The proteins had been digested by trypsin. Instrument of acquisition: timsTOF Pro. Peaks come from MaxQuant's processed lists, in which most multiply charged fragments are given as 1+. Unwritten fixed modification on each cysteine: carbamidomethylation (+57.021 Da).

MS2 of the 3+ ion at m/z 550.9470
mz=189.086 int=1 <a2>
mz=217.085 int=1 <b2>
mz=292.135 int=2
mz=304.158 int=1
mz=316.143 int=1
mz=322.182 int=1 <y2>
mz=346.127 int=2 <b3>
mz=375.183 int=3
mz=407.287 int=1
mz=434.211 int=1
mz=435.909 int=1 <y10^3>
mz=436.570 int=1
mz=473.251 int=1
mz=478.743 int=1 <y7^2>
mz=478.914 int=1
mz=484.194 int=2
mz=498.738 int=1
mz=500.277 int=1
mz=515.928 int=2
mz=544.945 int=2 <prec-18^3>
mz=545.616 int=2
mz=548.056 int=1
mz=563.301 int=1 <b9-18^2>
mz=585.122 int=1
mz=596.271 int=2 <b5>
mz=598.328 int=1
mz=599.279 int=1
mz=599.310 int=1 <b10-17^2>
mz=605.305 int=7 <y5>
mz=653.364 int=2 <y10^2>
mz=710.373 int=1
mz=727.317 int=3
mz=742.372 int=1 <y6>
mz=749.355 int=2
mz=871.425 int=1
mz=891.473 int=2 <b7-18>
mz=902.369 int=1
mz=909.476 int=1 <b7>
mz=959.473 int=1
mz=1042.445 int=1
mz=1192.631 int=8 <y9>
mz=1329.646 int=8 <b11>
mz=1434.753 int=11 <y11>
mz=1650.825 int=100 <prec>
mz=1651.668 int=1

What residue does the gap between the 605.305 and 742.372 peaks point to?
Subtraction gives 137.067, which matches the residue mass of histidine (H) (137.059).

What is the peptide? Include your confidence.
SEEIHVK(hib)HPADFR, good